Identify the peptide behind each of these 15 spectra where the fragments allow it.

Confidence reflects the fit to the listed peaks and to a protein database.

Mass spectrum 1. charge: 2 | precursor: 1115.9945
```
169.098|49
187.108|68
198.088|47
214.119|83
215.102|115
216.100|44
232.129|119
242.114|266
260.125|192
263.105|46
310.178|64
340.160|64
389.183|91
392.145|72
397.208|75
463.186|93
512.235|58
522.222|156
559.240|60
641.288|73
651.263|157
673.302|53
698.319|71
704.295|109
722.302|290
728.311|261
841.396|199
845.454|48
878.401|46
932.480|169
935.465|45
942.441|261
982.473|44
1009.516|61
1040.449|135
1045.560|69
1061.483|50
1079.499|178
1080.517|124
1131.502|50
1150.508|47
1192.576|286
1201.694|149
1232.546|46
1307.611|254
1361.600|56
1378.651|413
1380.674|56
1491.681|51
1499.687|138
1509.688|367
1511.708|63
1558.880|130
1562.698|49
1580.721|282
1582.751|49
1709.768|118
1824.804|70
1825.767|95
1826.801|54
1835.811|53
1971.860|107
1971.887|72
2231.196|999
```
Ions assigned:
a2+: 232.129
b2-H2O+: 242.114
b2+: 260.125
y2+: 310.178
b3-H2O+: 389.183
internal-FDE: 392.145
y3+: 397.208
internal-FDEA: 463.186
y4+: 512.235
b4+: 522.222
b5+: 651.263
b6-H2O+: 704.295
b6+: 722.302
y6+: 728.311
y7+: 841.396
y8+: 942.441
y9-H2O+: 1061.483
y9+: 1079.499
y10+: 1192.576
y11+: 1307.611
y12+: 1378.651
y13-H2O+: 1491.681
y13+: 1509.688
y14-H2O+: 1562.698
y14+: 1580.721
y15+: 1709.768
y16+: 1824.804
y17+: 1971.860
Hits:
1. (cam)-TTFDEAMADLHTLSEDSYK	0.70
2. anything else	0.30

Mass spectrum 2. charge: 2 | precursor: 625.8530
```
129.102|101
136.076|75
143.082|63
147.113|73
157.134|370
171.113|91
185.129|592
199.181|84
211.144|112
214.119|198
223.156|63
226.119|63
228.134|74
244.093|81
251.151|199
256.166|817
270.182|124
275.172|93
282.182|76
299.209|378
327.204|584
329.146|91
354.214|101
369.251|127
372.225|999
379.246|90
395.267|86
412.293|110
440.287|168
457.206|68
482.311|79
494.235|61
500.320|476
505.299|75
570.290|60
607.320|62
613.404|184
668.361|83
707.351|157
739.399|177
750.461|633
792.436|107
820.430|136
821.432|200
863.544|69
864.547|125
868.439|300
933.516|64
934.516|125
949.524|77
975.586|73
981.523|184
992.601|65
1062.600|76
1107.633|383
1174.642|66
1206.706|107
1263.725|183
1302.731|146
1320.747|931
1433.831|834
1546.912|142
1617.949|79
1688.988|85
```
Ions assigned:
y1-H2O+: 129.102
imm(Y): 136.076
y1+: 147.113
b2+: 171.113
b3+: 270.182
y5+: 505.299
y6+: 668.361
y7+: 739.399
y8+: 868.439
y9+: 981.523
Hits:
1. LGVIEAYSGLTK	0.90

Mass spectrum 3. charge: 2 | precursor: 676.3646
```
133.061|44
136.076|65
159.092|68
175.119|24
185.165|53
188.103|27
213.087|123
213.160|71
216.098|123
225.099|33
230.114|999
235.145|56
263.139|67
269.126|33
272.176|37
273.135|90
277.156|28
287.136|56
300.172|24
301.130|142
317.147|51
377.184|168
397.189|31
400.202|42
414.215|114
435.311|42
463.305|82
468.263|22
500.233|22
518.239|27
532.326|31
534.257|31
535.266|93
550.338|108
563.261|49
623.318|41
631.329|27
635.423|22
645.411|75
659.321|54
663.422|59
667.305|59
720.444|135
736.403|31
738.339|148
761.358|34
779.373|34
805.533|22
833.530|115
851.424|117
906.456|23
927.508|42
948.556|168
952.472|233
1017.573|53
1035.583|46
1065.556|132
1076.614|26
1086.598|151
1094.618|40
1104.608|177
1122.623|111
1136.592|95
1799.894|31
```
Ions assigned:
y1+: 133.061
a2+: 185.165
y2-NH3+: 213.087
b2+: 213.160
internal-HS: 225.099
y2+: 230.114
y3+: 317.147
a4+: 435.311
b4+: 463.305
b5-H2O+: 532.326
b5+: 550.338
a6+: 635.423
b6-H2O+: 645.411
b6+: 663.422
b7+: 720.444
a8+: 805.533
b8+: 833.530
b9+: 948.556
b10-H2O+: 1017.573
b10+: 1035.583
b11-H2O+: 1104.608
b11+: 1122.623
Hits:
1. VLIHSLGLDSSPN	0.99

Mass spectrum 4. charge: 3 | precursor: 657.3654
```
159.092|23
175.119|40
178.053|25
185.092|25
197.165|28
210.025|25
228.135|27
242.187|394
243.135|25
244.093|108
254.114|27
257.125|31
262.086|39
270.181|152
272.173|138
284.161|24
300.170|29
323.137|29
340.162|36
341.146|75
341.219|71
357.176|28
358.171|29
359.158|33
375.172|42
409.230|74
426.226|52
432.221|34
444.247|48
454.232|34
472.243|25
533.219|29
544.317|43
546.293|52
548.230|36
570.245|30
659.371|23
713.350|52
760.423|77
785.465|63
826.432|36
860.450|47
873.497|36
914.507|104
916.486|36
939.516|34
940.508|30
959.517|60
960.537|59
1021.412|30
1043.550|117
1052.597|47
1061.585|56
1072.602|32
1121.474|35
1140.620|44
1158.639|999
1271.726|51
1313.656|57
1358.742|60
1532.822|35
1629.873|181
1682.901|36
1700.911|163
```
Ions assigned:
y1+: 175.119
internal-PS: 185.092
a2+: 242.187
b2+: 270.181
y2+: 272.173
b3+: 341.219
internal-PSSS: 359.158
y3+: 409.230
internal-PSSSL: 472.243
y4+: 546.293
y5+: 659.371
y6+: 760.423
y8+: 960.537
y9+: 1061.585
y10-H2O+: 1140.620
y10+: 1158.639
y11+: 1271.726
y12+: 1358.742
y14+: 1532.822
y15+: 1629.873
y16-H2O+: 1682.901
y16+: 1700.911
Hits:
1. (cam)-VIAPSSSLPTSLTIHHPR	0.70
2. anything else	0.30

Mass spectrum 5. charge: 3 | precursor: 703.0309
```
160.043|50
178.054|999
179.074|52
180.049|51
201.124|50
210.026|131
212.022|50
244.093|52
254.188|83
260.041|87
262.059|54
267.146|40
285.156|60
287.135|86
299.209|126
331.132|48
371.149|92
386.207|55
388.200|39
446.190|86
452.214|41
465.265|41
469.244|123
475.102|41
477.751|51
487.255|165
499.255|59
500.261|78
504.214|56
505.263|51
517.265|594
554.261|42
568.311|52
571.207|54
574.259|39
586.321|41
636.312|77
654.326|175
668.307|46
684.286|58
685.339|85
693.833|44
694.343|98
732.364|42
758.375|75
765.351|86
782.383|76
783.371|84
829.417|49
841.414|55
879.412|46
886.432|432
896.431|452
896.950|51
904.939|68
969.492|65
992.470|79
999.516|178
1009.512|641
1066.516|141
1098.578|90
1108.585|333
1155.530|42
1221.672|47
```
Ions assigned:
internal-DQ: 244.093
b2+: 299.209
internal-KQE: 386.207
y5-H2O+: 499.255
b8++: 500.261
y9++: 505.263
y5+: 517.265
y6-H2O+: 636.312
y6+: 654.326
b6+: 758.375
y7-NH3+: 765.351
y7+: 782.383
y8-NH3+: 879.412
b7+: 886.432
y8+: 896.431
y16++: 904.939
y9-NH3+: 992.470
b8+: 999.516
y9+: 1009.512
b9+: 1098.578
y10+: 1108.585
y11+: 1221.672
Hits:
1. (cam)-LKQESDQLVLNQHPASDK	0.65
2. anything else	0.35

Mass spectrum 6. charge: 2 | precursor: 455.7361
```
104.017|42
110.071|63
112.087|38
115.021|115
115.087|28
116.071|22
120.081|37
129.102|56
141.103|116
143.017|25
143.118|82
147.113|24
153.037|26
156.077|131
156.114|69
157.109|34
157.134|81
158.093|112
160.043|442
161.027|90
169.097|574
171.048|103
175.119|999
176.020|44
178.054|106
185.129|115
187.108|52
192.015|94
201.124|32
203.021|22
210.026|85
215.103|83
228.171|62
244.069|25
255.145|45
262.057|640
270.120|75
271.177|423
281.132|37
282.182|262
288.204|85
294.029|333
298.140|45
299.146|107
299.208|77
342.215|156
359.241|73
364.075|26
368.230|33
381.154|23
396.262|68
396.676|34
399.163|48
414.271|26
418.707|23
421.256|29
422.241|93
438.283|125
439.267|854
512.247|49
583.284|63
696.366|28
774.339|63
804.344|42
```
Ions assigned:
imm(H): 110.071
y1+: 156.077
a2+: 187.108
b2+: 215.103
y2+: 270.120
y3-H2O+: 381.154
y3+: 399.163
y4+: 512.247
y5+: 583.284
y6+: 696.366
Hits:
1. VDLALENH	0.90

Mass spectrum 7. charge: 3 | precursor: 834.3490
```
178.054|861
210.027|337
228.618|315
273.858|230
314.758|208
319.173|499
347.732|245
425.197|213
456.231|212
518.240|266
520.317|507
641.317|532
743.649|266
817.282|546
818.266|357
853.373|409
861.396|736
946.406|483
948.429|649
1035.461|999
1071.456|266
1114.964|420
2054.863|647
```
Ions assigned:
y4++: 228.618
y3+: 319.173
y4+: 456.231
y10++: 518.240
y6+: 641.317
y22+++: 743.649
y17++: 853.373
y8+: 861.396
y19++: 946.406
y9+: 948.429
y10+: 1035.461
y21++: 1071.456
y22++: 1114.964
y20+: 2054.863
Hits:
1. SGQSSYGQ(deam)HSSGSSQSSGYGQHGSR	0.80
2. SGQSSYGQHSSGSSQ(deam)SSGYGQHGSR	0.10
3. anything else	0.10
These differ only in where the modification sits.

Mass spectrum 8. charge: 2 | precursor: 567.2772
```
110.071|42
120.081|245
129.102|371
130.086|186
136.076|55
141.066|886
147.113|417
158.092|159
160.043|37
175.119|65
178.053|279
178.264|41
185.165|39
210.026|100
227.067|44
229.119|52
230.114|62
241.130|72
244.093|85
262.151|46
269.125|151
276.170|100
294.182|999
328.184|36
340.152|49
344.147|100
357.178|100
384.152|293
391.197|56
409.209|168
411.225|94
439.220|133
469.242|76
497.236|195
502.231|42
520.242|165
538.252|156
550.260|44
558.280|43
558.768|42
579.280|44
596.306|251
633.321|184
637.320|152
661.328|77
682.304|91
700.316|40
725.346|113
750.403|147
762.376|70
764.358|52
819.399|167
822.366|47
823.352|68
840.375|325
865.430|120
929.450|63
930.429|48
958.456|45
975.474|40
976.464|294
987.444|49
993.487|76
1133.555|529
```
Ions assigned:
a2+: 158.092
y1+: 175.119
y2+: 262.151
y3+: 391.197
y4-H2O+: 502.231
y4+: 520.242
y5+: 633.321
y6+: 819.399
y7-H2O+: 929.450
y7-NH3+: 930.429
Hits:
1. ANQWLEESR at M+1	0.90

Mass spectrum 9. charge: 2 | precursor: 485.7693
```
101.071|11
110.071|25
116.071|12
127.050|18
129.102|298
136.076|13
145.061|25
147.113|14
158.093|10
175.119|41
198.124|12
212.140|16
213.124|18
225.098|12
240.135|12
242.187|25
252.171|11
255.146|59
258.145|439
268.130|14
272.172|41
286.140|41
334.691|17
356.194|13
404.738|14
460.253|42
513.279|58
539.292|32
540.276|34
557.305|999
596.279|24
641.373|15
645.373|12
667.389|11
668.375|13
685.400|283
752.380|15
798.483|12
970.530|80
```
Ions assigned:
a1+: 145.061
y1-NH3+: 158.093
y1+: 175.119
internal-LK: 242.187
y2-NH3+: 255.146
a2+: 258.145
b2-H2O+: 268.130
y2+: 272.172
b2+: 286.140
y6-NH3++: 334.691
y3-NH3+: 356.194
y4+: 460.253
y5-H2O+: 539.292
y5-NH3+: 540.276
y5+: 557.305
y6-H2O+: 667.389
y6-NH3+: 668.375
y6+: 685.400
y7+: 798.483
prec+: 970.530
Hits:
1. (cam)-DLKPSTPR	0.85
2. anything else	0.15

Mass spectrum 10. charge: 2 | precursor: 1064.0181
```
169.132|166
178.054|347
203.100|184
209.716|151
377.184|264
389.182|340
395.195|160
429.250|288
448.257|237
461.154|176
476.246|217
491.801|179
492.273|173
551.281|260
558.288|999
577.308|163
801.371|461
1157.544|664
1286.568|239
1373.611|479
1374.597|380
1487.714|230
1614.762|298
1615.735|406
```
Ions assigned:
b4-H2O+: 395.195
b6-H2O+: 551.281
y5+: 558.288
y8+: 801.371
y12+: 1157.544
y13+: 1286.568
y14+: 1373.611
y17+: 1614.762
Hits:
1. EPVSVGALSEGEGLGADGPEQK at M+1	0.90

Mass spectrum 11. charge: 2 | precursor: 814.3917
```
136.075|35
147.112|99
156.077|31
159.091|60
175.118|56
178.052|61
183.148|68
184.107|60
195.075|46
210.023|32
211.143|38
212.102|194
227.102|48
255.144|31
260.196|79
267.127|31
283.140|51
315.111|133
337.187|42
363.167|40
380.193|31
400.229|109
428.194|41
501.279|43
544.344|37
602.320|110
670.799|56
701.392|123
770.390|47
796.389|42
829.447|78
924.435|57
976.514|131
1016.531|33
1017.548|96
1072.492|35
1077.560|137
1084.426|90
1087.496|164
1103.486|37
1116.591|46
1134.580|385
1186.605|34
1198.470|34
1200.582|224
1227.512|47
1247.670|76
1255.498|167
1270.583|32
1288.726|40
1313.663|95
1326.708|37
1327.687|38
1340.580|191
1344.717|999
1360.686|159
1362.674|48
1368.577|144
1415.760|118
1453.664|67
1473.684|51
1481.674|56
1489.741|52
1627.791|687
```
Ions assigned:
imm(Y): 136.075
y1+: 147.112
y2+: 260.196
b3+: 315.111
b4+: 428.194
y5+: 544.344
y8+: 924.435
b9+: 1084.426
y9+: 1087.496
b10+: 1198.470
y10+: 1200.582
b11+: 1255.498
y11+: 1313.663
a12+: 1340.580
b12+: 1368.577
a13+: 1453.664
y12+: 1473.684
b13+: 1481.674
Hits:
1. GPC(cam)IIYNEDNGIIK + a sodium ion in place of a proton (+21.982 Da) (site open)	0.90

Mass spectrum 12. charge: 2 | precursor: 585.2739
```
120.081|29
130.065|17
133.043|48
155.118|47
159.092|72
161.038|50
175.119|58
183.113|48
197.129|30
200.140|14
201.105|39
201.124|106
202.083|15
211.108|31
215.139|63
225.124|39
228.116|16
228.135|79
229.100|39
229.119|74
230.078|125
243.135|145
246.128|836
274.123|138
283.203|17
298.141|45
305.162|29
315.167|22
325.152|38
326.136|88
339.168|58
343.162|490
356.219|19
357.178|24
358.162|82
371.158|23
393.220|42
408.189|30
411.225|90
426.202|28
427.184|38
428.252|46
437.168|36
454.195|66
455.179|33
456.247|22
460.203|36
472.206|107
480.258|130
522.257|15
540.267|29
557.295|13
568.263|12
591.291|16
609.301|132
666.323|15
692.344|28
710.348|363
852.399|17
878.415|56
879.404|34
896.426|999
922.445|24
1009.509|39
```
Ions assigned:
imm(F): 120.081
a1+: 133.043
imm(W): 159.092
y1+: 175.119
a2+: 246.128
b2+: 274.123
y2-NH3+: 305.162
b3+: 460.203
y4+: 480.258
y5-H2O+: 591.291
y5+: 609.301
y6-H2O+: 692.344
y6+: 710.348
y7-H2O+: 878.415
y7-NH3+: 879.404
y7+: 896.426
y8+: 1009.509
Hits:
1. C(cam)IWTESAFR	0.99

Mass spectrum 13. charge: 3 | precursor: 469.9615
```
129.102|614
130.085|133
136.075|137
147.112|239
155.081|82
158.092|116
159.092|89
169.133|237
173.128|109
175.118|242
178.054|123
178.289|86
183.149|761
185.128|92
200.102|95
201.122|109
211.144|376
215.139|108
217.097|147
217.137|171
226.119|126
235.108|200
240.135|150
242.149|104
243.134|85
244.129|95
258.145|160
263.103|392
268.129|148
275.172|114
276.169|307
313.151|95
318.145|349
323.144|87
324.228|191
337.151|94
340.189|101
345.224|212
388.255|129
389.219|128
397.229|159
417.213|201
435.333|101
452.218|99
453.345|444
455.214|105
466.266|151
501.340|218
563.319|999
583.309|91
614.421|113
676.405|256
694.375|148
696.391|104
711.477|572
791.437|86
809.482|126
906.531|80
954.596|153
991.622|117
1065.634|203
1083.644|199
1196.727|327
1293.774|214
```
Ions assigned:
y1-H2O+: 129.102
y1-NH3+: 130.085
y1+: 147.112
a2+: 183.149
b2+: 211.144
y2-NH3+: 258.145
y2+: 275.172
b3+: 324.228
b6-NH3++: 340.189
y3+: 388.255
b7++: 397.229
internal-PLED: 455.214
y4+: 501.340
internal-PLEDK: 583.309
y5+: 614.421
b6+: 696.391
y6+: 711.477
b8+: 906.531
y8+: 954.596
y9-H2O+: 1065.634
y9+: 1083.644
y10+: 1196.727
y11+: 1293.774
Hits:
1. LPLEDKPLLLQK at M+1	0.99

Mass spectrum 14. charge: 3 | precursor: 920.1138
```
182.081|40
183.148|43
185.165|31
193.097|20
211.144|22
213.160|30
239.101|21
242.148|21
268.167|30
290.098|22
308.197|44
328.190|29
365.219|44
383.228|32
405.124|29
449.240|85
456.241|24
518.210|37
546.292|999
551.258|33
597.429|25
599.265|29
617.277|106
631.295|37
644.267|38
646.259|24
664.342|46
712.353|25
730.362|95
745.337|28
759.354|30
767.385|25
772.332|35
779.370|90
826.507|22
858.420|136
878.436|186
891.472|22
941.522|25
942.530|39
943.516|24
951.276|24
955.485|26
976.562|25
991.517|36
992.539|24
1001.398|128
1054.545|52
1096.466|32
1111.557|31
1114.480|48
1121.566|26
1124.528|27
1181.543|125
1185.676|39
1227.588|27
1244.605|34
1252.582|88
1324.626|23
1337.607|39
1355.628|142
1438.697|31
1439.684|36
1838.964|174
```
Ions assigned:
y1+: 182.081
internal-PL-CO: 183.148
a2+: 185.165
internal-PL: 211.144
b2+: 213.160
y2+: 239.101
internal-IQ: 242.148
internal-PLG: 268.167
internal-DSS: 290.098
internal-PPL: 308.197
b3+: 328.190
internal-PPLG: 365.219
internal-DSSD: 405.124
y4+: 449.240
y5+: 546.292
b6-H2O+: 599.265
b6+: 617.277
internal-PVGTC(cam)E: 644.267
b7-H2O+: 712.353
b7+: 730.362
b8+: 858.420
b10+: 1054.545
b11+: 1111.557
Hits:
1. LVDSSDIQPVGTC(cam)EQGGDLLQPPLGY	0.90

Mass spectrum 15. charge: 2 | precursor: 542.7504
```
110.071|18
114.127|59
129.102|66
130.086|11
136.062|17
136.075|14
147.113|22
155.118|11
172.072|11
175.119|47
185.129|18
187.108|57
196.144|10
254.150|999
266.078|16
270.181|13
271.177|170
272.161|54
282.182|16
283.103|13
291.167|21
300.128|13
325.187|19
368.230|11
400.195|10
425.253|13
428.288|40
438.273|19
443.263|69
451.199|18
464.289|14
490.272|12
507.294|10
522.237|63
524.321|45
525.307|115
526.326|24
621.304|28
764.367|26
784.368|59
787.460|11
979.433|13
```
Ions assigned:
y1-H2O+: 129.102
y1-NH3+: 130.086
imm(Y): 136.075
y1+: 147.113
b2+: 172.072
b3-NH3+: 283.103
y3+: 291.167
b3+: 300.128
y4+: 451.199
y5+: 522.237
y6+: 621.304
y7+: 784.368
Hits:
1. NGQYVAC(cam)GSK at M+1	0.90

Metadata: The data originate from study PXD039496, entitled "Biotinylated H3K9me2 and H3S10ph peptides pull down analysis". The specimen is from Mus musculus. Digestion was done with trypsin. Acquired on Orbitrap Fusion Lumos. The peak lists were processed by MaxQuant, which moves fragments of known charge to their 1+ m/z.